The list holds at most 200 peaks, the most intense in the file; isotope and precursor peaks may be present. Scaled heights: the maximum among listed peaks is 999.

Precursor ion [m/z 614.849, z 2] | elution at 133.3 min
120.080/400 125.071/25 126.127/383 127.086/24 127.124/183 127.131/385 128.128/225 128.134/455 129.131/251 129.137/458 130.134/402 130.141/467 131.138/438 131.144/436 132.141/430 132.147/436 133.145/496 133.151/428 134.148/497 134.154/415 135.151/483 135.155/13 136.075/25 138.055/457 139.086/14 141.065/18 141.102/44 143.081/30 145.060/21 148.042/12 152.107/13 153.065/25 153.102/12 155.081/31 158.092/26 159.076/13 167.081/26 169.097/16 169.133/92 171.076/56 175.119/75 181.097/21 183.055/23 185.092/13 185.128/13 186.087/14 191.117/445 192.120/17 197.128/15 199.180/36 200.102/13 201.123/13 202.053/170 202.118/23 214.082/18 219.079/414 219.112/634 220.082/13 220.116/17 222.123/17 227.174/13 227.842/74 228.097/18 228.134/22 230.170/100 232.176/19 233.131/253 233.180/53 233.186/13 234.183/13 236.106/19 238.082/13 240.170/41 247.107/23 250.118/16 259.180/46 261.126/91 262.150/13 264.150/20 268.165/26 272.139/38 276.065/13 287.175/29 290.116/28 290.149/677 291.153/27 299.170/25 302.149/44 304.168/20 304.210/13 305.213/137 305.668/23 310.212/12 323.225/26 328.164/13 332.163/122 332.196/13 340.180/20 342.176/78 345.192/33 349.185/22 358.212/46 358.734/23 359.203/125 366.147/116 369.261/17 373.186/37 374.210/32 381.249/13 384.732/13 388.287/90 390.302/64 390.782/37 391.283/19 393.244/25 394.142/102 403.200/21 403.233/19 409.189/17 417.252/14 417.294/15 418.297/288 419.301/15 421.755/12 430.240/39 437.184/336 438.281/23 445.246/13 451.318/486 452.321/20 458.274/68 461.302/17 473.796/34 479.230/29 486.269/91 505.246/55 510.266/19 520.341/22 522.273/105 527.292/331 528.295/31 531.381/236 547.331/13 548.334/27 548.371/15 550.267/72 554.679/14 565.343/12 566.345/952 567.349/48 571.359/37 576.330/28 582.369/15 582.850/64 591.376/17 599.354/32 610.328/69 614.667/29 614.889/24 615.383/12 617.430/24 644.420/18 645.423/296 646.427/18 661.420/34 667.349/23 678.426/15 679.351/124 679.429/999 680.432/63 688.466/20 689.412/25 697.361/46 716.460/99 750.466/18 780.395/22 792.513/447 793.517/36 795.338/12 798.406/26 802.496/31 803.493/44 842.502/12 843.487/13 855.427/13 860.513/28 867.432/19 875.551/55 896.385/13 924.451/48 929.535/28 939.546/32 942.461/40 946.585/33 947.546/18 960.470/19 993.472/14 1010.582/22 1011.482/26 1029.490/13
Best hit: AFAM[+15.9949]IIDK[+304.2071]
Confidence: high, 99%
Next best: -
PTMs: oxidation on M4 and a TMTpro tag on K8 | Chemical formula: C50[13C]7H94N10[15N]2O15S | Calculated mass: 1227.6858 Da | Bond coverage: 6 of 7 | Observed mass: 1227.683 Da | Stretches of unproven order: A1-F2
Identified fragments: 120.080 is imm F, 126.127 is tag reporter, 127.124 is tag reporter, 127.131 is tag reporter, 128.128 is tag reporter, 128.134 is tag reporter, 129.131 is tag reporter, 129.137 is tag reporter, 130.134 is tag reporter, 130.141 is tag reporter, 131.138 is tag reporter, 131.144 is tag reporter, 132.141 is tag reporter, 132.147 is tag reporter, 133.145 is tag reporter, 133.151 is tag reporter, 134.148 is tag reporter, 134.154 is tag reporter, 135.151 is tag reporter, 135.155 is tag reporter, 191.117 is a(2), 192.120 is a(2) isotope, 199.180 is internal II-CO, 219.079 is internal AM[+15.9949], 219.112 is b(2), 220.082 is internal AM[+15.9949] isotope, 220.116 is b(2) isotope, 227.174 is internal II, 233.131 is internal M[+15.9949]I-CO, 261.126 is internal M[+15.9949]I, 272.139 is b(3)-H2O, 290.149 is b(3), 291.153 is b(3) isotope, 305.213 is intact tag, 332.163 is internal AM[+15.9949]I, 366.147 is internal FAM[+15.9949], 373.186 is b(4)-CH4SO, 374.210 is internal M[+15.9949]II, 409.189 is a(4), 437.184 is b(4), 445.246 is internal AM[+15.9949]II, 451.318 is y(1), 452.321 is y(1) isotope, 479.230 is internal FAM[+15.9949]I, 486.269 is b(5)-CH4SO, 522.273 is a(5), 548.334 is y(2)-H2O, 550.267 is b(5), 566.345 is y(2), 567.349 is y(2) isotope, 582.850 is precursor-CH4SO++, 599.354 is b(6)-CH4SO, 661.420 is y(3)-H2O, 679.429 is y(3), 680.432 is y(3) isotope, 792.513 is y(4), 793.517 is y(4) isotope, 875.551 is y(5)-CH4SO, 939.546 is y(5), 946.585 is y(6)-CH4SO, 1010.582 is y(6)

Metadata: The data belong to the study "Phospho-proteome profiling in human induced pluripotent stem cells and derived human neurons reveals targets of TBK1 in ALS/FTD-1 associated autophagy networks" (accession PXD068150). Organism of origin: Homo sapiens. The sample: method: TMTpro 18-plex, Orbitrap HCD MS2. For digestion, trypsin was used. These are HCD spectra.